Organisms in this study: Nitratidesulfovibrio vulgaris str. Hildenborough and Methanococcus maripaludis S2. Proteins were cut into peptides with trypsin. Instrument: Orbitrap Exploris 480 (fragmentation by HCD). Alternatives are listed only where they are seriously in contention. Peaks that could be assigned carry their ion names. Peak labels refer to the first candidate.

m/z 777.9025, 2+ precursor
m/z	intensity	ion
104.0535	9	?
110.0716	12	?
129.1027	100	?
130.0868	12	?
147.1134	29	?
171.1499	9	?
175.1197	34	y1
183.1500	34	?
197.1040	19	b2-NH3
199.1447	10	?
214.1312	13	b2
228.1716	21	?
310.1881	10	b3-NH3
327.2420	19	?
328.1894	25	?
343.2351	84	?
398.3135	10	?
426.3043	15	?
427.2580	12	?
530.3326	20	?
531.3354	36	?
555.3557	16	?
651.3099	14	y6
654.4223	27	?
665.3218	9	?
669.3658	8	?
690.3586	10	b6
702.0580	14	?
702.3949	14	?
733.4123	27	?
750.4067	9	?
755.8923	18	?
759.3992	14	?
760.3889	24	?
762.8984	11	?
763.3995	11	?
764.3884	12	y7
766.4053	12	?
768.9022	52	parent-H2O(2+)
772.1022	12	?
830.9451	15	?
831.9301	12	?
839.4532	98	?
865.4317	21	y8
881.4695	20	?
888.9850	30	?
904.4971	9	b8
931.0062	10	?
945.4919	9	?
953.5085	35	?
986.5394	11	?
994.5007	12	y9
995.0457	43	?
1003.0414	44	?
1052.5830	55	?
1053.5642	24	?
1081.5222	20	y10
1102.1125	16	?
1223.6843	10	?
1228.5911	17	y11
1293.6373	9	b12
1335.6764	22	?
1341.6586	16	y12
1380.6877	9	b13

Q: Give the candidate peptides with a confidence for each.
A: GRIFSETLSSSQSR
Assignment confidence: firm, 99%

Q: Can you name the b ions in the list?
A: b2, b6, b8, b12 and b13.

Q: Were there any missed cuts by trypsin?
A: Cleavage did not occur after R2; the total is 1.